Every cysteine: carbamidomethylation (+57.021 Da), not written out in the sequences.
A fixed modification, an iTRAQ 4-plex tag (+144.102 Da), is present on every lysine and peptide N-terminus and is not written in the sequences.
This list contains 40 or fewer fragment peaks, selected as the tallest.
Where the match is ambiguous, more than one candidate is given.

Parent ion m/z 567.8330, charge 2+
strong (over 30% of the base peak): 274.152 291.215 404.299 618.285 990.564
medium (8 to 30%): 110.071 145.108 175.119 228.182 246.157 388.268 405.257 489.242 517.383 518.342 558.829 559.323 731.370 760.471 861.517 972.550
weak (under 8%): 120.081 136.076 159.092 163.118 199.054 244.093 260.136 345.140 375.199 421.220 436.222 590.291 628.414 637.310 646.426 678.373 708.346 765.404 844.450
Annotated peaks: y1+ = 291.215, y2+ = 404.299, b4+ = 618.285, b1+ = 274.152, cleaved tag = 145.108, y6+ = 861.517, a1+ = 246.157, b5+ = 731.370, y3+ = 517.383, precursor-H2O++ = 558.829, precursor-NH3++ = 559.323, b3+ = 489.242, y5+ = 760.471, a4+ = 590.291, y4+ = 646.426, internal TNE = 345.140, y4-H2O+ = 628.414, internal NE = 244.093, b2+ = 375.199, b6+ = 844.450
Best hit: ETNELLK (high)
Modifications: only the fixed ones
Calculated monoisotopic mass: 1133.6536 Da
Error: -1.9 ppm
Bonds covered: 6 of 6
Residues whose order the peaks leave open: none

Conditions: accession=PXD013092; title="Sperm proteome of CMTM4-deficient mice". Sample source (organism): Mus musculus. The sample: material: sperm; itraq mix: Cmtm4 knockout and wild type. Proteins were subjected to digestion with trypsin. Tandem mass spectra were obtained on Q Exactive.